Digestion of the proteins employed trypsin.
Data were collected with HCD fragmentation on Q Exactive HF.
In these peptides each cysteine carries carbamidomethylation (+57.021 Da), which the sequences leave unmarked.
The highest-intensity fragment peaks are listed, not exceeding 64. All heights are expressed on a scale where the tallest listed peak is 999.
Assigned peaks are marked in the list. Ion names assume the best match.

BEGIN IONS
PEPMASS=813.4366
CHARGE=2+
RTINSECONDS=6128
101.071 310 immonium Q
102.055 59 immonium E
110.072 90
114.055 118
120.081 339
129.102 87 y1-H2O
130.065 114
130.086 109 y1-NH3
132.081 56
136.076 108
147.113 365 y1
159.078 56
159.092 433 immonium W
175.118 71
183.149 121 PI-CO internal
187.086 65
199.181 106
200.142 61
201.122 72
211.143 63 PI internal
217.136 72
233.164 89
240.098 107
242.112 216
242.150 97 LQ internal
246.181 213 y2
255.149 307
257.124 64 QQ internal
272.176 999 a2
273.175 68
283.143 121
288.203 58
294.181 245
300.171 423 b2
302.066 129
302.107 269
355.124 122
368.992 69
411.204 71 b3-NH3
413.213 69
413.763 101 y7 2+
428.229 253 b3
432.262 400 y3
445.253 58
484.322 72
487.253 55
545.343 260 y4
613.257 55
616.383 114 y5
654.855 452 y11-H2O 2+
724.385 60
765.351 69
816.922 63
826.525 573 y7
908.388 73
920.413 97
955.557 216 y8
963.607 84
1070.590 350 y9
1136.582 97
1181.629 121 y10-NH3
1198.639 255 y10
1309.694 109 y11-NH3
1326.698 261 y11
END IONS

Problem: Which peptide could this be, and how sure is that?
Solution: WLQQDEPIALWVK
Confidence: secure, 99%
Competing matches: none found

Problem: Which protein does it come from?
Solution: Histone-lysine N-methyltransferase SUVR5 (SUVR5, O64827), residues 63 to 75 (other genes whose proteins hold it: 4).

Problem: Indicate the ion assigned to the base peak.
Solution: m/z 272.176 corresponds to a2, i.e. the first 2 residues (WL), charge 1+, minus CO.

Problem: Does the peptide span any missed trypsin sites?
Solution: The peptide contains none.